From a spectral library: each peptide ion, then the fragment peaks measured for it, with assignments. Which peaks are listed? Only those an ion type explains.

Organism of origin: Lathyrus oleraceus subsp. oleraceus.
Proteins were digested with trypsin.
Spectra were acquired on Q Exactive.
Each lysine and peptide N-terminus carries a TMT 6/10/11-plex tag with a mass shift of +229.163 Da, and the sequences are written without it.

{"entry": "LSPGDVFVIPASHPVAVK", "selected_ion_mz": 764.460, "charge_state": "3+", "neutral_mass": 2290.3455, "data": [[110.072, 394, "Imm-H"], [120.081, 392, "Imm-F"], [141.102, 27, "int PA-CO"], [169.097, 70, "int PA"], [169.134, 109, "int PV-CO"], [197.103, 90, "int SH-CO"], [197.129, 73, "int PV"], [207.088, 24, "int SH-H2O"], [225.098, 67, "int SH"], [230.170, 475, "intact tag"], [235.119, 44, "int HP"], [238.119, 36, "int PAS-H2O"], [247.144, 41, "int VF"], [256.129, 80, "int PAS"], [268.166, 106, "int PVA"], [270.109, 95, "int PGD"], [315.259, 105, "a1+"], [343.254, 218, "b1+"], [369.177, 32, "int PGDV"], [376.276, 406, "y1+"], [393.189, 101, "int PASH"], [402.291, 51, "a2+"], [430.287, 313, "b2+"], [475.344, 211, "y2+"], [516.245, 32, "int PGDVF"], [546.382, 424, "y3+"], [584.362, 29, "b4+"], [645.451, 143, "y4+"], [699.388, 999, "b5+"], [742.503, 864, "y5+"], [770.462, 25, "a6+"], [798.456, 786, "b6+"], [879.562, 30, "y6+"], [917.529, 123, "a7+"], [945.525, 760, "b7+"], [1016.596, 102, "a8+"], [1044.595, 448, "b8+"], [1134.684, 199, "y9+"], [1157.678, 157, "b9+"]]}
Posterior probability: 0.99

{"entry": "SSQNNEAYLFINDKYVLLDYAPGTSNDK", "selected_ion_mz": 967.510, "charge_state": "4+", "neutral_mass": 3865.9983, "data": [[120.081, 96, "Imm-F"], [136.076, 577, "Imm-Y"], [155.081, 116, "int PG"], [230.170, 610, "intact tag"], [256.129, 47, "int PGT"], [317.202, 48, "b1+"], [376.275, 474, "y1+"], [404.234, 52, "b2+"], [491.303, 136, "y2+"], [532.292, 104, "b3+"], [587.335, 68, "y3-H2O+"], [605.345, 148, "y3+"], [620.397, 45, "int KYV"], [646.335, 133, "b4+"], [692.378, 202, "y4+"], [700.423, 41, "int INDK"], [732.382, 44, "a5+"], [743.351, 68, "b5-NH3+"], [750.398, 87, "int NDKY"], [760.378, 235, "b5+"], [793.429, 95, "y5+"], [832.436, 50, "y6-H2O+"], [850.447, 192, "y6+"], [861.426, 81, "a6+"], [872.398, 122, "b6-NH3+"], [889.421, 676, "b6+"], [929.490, 152, "y7-H2O+"], [930.478, 48, "y7-NH3+"], [943.434, 110, "b7-NH3+"], [947.499, 999, "y7+"], [960.458, 769, "b7+"], [1018.539, 103, "y8+"], [1095.528, 45, "a8+"], [1123.514, 424, "b8+"], [1236.607, 179, "b9+"], [1383.675, 59, "b10+"], [2083.090, 149, "b14+"], [2317.220, 52, "a16+"], [2345.221, 129, "b16+"], [2458.297, 67, "b17+"], [2686.422, 86, "b19+"]]}
Posterior probability: 0.99

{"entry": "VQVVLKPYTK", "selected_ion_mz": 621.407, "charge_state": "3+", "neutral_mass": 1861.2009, "data": [[230.170, 999, "intact tag"], [301.244, 155, "a1+"], [327.202, 36, "int QVV"], [329.238, 156, "b1+"], [376.275, 155, "y1+"], [429.303, 51, "a2+"], [457.297, 264, "b2+"], [477.324, 107, "y2+"], [528.371, 81, "a3+"], [556.366, 214, "b3+"], [604.395, 21, "y6++"], [640.385, 56, "y3+"], [655.434, 238, "b4+"], [693.453, 19, "b8++"], [703.463, 20, "y8++"], [737.440, 544, "y4+"], [768.518, 88, "b5+"], [1094.699, 72, "y5+"], [1097.781, 64, "a6+"], [1125.777, 150, "b6+"], [1533.976, 47, "y9+"], [1862.204, 240, "prec+"]]}
Posterior probability: 0.99

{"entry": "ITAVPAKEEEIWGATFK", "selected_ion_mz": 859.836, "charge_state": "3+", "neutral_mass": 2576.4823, "data": [[120.081, 67, "Imm-F"], [230.170, 999, "intact tag"], [315.259, 227, "a1+"], [343.254, 267, "b1+"], [376.276, 219, "y1+"], [416.307, 25, "a2+"], [444.302, 249, "b2+"], [487.344, 108, "a3+"], [497.327, 55, "b3-H2O+"], [515.339, 474, "b3+"], [523.344, 137, "y2+"], [526.356, 27, "int PAK"], [586.413, 92, "a4+"], [614.407, 317, "b4+"], [624.392, 78, "y3+"], [655.396, 56, "int PAKE"], [695.428, 51, "y4+"], [752.450, 204, "y5+"], [784.442, 66, "int PAKEE"], [913.482, 148, "int PAKEEE"], [938.529, 200, "y6+"], [1051.613, 42, "y7+"], [1139.757, 67, "b7+"], [1180.657, 30, "y8+"], [1268.801, 66, "b8+"], [1369.845, 65, "a9+"], [1397.841, 106, "b9+"], [1639.974, 56, "b11+"], [1964.081, 248, "y13+"], [2577.487, 95, "prec+"]]}
Posterior probability: 0.99

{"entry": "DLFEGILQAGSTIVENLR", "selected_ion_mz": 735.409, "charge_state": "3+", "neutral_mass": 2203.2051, "data": [[120.081, 58, "Imm-F"], [158.093, 22, "y1-NH3+"], [172.108, 26, "int QA-CO"], [175.119, 98, "y1+"], [200.103, 29, "int QA"], [226.081, 19, "int EN-H2O"], [228.098, 28, "int GST-H2O"], [230.170, 71, "intact tag"], [242.150, 89, "int LQ"], [244.093, 30, "int EN"], [246.108, 22, "int GST"], [271.176, 29, "y2-NH3+"], [288.203, 29, "y2+"], [343.160, 29, "int VEN"], [345.197, 135, "b1+"], [385.219, 47, "y3-NH3+"], [402.245, 59, "y3+"], [430.286, 44, "a2+"], [458.281, 214, "b2+"], [531.288, 74, "y4+"], [605.350, 227, "b3+"], [630.357, 165, "y5+"], [743.440, 88, "y6+"], [791.413, 999, "b5+"], [876.502, 160, "a6+"], [904.495, 408, "b6+"], [931.516, 63, "y8+"], [970.535, 39, "y9-H2O+"], [988.541, 237, "y9+"], [1017.587, 120, "b7+"], [1041.564, 28, "y10-H2O+"], [1059.581, 216, "y10+"]]}
Posterior probability: 0.99